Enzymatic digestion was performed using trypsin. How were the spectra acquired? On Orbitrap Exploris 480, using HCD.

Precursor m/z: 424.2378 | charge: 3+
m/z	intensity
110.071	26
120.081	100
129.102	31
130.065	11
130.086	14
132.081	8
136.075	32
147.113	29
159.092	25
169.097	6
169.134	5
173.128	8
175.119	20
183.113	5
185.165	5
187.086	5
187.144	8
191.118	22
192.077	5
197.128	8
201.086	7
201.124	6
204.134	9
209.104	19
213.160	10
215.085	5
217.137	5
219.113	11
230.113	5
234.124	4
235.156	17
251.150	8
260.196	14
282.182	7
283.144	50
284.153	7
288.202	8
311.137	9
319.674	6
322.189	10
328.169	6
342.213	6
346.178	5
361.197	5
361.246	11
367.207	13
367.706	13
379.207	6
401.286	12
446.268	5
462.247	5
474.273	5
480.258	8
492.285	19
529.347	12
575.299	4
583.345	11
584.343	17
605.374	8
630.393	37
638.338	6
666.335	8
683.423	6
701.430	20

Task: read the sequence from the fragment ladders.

Precursor m/z 424.2378, charge 3+, neutral mass 1269.692 Da.

The y series goes from the C-terminus, and its starting value is water plus a proton (19.018):
y1 147.113: +128.095 = K
y2 260.196: +113.083 = L/I
y3 361.246: +101.050 = T
y4 492.285: +131.039 = M
y5 605.374: +113.089 = L/I
Taking the last y ion from MH+ leaves 665.32 = a gap, left open

b ladder, read from the N-terminal end, beginning with a proton (1.007):
b2 209.104: +208.097 = a gap that could be A + H
b3 322.189: +113.085 = L/I
b5 480.258: +158.069 = a gap that could be A + S, or G + T
b6 666.335: +186.077 = W

The steps fix [208.097 Da]L[158.069 Da]WLMTLK, where a mass stands for residues that they leave open. Any L could be I.

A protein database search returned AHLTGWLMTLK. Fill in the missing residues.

Gap 208.097 -> AH (208.096)
Gap 158.069 -> TG (158.069)
The peptide's calculated mass is 1269.690 Da.

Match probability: 99%
Identified fragments: 129.102: y1-H2O | 147.113: y1 | 110.071: imm(H) | 159.092: imm(W) | 492.285: y4 | 209.104: b2 | 130.086: y1-NH3 | 260.196: y2 | 361.246: y3 | 322.189: b3 | 480.258: b5 | 605.374: y5 | 666.335: b6 | 638.338: a6 | 328.169: int(LMT-H2O) | 346.178: int(LMT) | 474.273: y4-H2O | 462.247: b5-H2O